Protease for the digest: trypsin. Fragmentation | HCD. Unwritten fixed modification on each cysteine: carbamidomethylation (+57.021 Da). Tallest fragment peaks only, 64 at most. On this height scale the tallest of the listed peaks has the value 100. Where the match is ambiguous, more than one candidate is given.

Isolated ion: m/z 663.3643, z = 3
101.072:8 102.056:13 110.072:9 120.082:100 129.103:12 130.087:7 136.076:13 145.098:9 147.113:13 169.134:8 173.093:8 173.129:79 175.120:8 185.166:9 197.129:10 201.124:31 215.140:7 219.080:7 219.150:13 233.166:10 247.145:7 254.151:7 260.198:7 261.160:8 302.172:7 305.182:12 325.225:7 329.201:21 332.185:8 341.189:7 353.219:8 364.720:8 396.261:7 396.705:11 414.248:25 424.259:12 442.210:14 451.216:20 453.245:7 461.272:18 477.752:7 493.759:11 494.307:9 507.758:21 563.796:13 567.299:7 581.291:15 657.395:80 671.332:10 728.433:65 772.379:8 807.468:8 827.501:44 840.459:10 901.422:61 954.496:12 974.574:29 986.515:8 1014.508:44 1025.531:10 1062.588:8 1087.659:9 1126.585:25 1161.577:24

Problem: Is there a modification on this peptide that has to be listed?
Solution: No modification to report.

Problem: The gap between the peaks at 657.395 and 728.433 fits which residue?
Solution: The spacing comes out at 71.038. That corresponds to alanine (A), residue mass 71.037.

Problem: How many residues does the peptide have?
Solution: Peptide length = 19 residues.

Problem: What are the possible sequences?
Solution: SRGLPCTELFVAPVGVASK, 99%

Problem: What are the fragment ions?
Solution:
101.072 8 ?
102.056 13 Imm-E
110.072 9 ?
120.082 100 Imm-F
129.103 12 y1-18
130.087 7 y1-17
136.076 13 ?
145.098 9 ?
147.113 13 y1
169.134 8 int(PV-28)
173.093 8 ?
173.129 79 ?
175.120 8 ?
185.166 9 ?
197.129 10 int(PV)
201.124 31 ?
215.140 7 ?
219.080 7 ?
219.150 13 int(FV-28)
233.166 10 int(LF-28)
247.145 7 int(FV)
254.151 7 int(PVG)
260.198 7 ?
261.160 8 int(LF)
302.172 7 ?
305.182 12 y3
325.225 7 ?
329.201 21 y7^2+
332.185 8 ?
341.189 7 ?
353.219 8 int(PVGV)
364.720 8 y8^2+
396.261 7 ?
396.705 11 ?
414.248 25 b4
424.259 12 int(PVGVA)
442.210 14 b8-18^2+
451.216 20 b8^2+
453.245 7 ?
461.272 18 y5
477.752 7 ?
493.759 11 ?
494.307 9 ?
507.758 21 b9^2+
563.796 13 ?
567.299 7 ?
581.291 15 b10^2+
657.395 80 y7
671.332 10 b6
728.433 65 y8
772.379 8 b7
807.468 8 ?
827.501 44 y9
840.459 10 ?
901.422 61 b8
954.496 12 ?
974.574 29 y10
986.515 8 a9
1014.508 44 b9
1025.531 10 ?
1062.588 8 ?
1087.659 9 y11
1126.585 25 ?
1161.577 24 b10

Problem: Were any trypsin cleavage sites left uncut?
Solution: After R2; 1 in total.

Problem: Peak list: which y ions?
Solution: y1, y3, y5, y7, y8, y9, y10 and y11.

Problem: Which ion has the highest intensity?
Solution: The signal at m/z 120.082 corresponds to Imm-F, namely the immonium ion of phenylalanine.

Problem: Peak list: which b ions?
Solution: b4, b6, b7, b8, b9 and b10.